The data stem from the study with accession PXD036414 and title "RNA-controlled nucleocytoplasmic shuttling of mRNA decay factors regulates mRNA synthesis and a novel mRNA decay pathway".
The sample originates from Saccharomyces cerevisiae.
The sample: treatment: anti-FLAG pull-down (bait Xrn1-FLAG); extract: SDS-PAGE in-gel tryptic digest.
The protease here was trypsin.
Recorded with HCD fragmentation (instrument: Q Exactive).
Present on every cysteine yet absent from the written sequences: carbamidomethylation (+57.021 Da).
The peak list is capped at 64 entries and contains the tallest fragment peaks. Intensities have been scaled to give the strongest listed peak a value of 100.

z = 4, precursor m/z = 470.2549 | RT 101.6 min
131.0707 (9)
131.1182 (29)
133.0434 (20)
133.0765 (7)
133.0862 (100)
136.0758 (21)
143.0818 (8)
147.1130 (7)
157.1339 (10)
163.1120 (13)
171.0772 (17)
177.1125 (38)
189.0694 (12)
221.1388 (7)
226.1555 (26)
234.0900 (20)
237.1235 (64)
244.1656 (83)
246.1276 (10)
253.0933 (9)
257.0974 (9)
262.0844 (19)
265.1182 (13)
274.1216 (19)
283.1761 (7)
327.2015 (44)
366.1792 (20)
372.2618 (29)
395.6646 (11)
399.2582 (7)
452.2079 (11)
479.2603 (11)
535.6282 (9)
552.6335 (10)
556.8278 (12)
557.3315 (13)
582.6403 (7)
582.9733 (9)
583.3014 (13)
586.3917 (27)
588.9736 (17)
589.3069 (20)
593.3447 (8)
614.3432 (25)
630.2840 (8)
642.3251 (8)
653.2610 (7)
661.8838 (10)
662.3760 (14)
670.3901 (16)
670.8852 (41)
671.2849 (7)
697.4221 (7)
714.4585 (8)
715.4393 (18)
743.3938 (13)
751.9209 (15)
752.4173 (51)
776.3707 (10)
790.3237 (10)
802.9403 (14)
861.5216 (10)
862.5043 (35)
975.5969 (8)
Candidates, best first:
#1 ICTYIDHLFQ[+0.9840]TIKPK: 0.90
Modifications: deamidation on Q10
Calculated mass: 1876.9757 Da
Error: +7.9 ppm
Matched intensity: 59%
Cleavages seen: 13 of 14
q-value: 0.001
Protein match: 5'-3' exoribonuclease 1 (XRN1, P22147)
Position in protein: 64-78
Taxon: Saccharomyces cerevisiae
Residues the ladder does not order: T11-I12
Assigned peaks: {"133.0434": "imm C(cam)", "136.0758": "imm Y", "147.1130": "y1", "226.1555": "y2-H2O", "234.0900": "internal-CT-CO", "237.1235": "internal-TY-CO", "244.1656": "y2", "246.1276": "a2", "253.0933": "internal-DH", "262.0844": "internal-CT", "265.1182": "internal-TY", "274.1216": "b2", "366.1792": "internal-IDH", "372.2618": "y3", "452.2079": "b7²⁺", "479.2603": "internal-IDHL", "535.6282": "y13³⁺", "556.8278": "y9²⁺", "557.3315": "y9²⁺ isotope", "586.3917": "y5", "588.9736": "y14³⁺", "589.3069": "y14³⁺ isotope", "614.3432": "y10²⁺", "661.8838": "y11-H2O²⁺", "662.3760": "y11-NH3²⁺", "670.8852": "y11²⁺", "697.4221": "y6-H2O", "715.4393": "y6", "752.4173": "y12²⁺", "802.9403": "y13²⁺", "862.5043": "y7", "975.5969": "y8"}